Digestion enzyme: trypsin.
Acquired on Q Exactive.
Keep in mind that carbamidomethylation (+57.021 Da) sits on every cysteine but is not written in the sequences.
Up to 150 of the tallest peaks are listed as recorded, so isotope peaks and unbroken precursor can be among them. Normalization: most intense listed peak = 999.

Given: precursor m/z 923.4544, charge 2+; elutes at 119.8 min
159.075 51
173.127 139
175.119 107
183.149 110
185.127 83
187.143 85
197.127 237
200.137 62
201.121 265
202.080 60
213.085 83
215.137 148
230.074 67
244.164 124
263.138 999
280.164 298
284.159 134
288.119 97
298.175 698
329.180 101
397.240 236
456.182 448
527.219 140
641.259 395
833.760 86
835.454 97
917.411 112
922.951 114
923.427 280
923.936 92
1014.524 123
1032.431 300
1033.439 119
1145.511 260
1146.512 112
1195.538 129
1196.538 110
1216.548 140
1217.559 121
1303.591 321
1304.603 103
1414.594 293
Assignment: ITTVQSAIDYINAHNDA [high]
Modified residues: none
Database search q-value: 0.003
Stretches of unproven order: I1-T2, T3-Q5, Y10-I11, H14-A17
Fragment ions: internal SA = 159.075 | internal TV-CO = 173.127 | internal AI = 185.127 | a(2) = 187.143 | b(2)-H2O = 197.127 | internal TV = 201.121 | internal ND-CO = 202.080 | b(2) = 215.137 | internal ND = 230.074 | b(3)-H2O = 298.175 | internal TVQ = 329.180 | b(4)-H2O = 397.240 | y(4) = 456.182 | y(5) = 527.219 | y(6) = 641.259 | y(8) = 917.411 | y(9) = 1032.431 | y(9) isotope = 1033.439 | y(10) = 1145.511 | y(10) isotope = 1146.512 | y(11) = 1216.548 | y(11) isotope = 1217.559 | y(12) = 1303.591 | y(12) isotope = 1304.603 | y(13)-NH3 = 1414.594